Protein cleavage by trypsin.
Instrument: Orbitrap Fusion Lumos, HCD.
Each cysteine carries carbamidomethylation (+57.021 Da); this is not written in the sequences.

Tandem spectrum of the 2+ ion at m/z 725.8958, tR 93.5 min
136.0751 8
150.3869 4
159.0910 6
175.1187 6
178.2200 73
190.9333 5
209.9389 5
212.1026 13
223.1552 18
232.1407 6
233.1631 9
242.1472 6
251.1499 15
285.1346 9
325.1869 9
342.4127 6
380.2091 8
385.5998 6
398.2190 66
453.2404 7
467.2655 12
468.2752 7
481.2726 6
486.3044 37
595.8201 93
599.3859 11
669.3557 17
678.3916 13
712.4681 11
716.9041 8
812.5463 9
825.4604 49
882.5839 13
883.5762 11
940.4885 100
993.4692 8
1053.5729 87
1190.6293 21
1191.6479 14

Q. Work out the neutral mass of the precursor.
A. By the relation M = (m/z − 1.00728) × 2, M is 1449.777 Da.

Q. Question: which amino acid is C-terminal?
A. R, that is, arginine.

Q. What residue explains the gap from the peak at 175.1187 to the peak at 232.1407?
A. Observed 57.0220, residue mass 57.0215, matched to glycine (G).

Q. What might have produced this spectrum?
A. {"LFHIDFGYILGR": "confident, 99%"}

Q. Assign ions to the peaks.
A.
ion	m/z
y1	175.1187
y2	232.1407
y6	678.3916
y7	825.4604
y8	940.4885
y9	1053.5729
y10	1190.6293
y10 2+	595.8201
y11 2+	669.3557
b3	398.2190
b3-H2O	380.2091
a2	233.1631
internal HI-CO	223.1552
internal HI	251.1499
internal FH	285.1346
Y immonium	136.0751

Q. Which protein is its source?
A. Phosphatidylinositol 3-kinase catalytic subunit type 3 (PIK3C3, Q8NEB9), residues 757 to 768.

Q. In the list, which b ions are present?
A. b3.